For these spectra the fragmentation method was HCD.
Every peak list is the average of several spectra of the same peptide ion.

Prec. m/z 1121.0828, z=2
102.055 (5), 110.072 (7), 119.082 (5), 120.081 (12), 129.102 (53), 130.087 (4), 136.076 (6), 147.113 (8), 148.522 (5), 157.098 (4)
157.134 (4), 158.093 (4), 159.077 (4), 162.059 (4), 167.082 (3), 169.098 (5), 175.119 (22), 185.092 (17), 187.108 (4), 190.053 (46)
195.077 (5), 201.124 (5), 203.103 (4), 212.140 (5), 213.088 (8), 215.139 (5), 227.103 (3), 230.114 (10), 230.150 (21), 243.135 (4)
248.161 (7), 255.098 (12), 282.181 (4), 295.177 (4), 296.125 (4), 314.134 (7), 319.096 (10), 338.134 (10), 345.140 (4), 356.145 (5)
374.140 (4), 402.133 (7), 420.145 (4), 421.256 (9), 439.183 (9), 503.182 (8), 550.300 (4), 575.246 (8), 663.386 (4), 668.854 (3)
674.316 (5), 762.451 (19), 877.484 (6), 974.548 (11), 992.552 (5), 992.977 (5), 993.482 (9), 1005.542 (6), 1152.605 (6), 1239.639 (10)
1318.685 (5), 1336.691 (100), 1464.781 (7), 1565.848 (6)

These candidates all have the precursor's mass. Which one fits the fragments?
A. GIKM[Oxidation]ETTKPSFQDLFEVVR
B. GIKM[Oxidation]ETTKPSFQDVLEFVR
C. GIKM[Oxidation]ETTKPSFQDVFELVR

B - GIKM[Oxidation]ETTKPSFQDVLEFVR. b and y ions matched in the spectrum: 10 for A, 13 for B and 11 for C.

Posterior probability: 99%
Assignments:
- y11, 1336.691
- y1, 175.119
- y6, 762.451
- imm F, 120.081
- y10, 1239.639
- y3, 421.256
- internal PSFQD, 575.246
- y12, 1464.781
- y9, 1152.605
- y13, 1565.848
- y8, 1005.542
- y7, 877.484
- imm E, 102.055
- y11-H2O, 1318.685
- internal PSFQDV, 674.316
- y5, 663.386
- y4, 550.300
- y1-NH3, 158.093
- b3-NH3, 282.181
- y11++, 668.854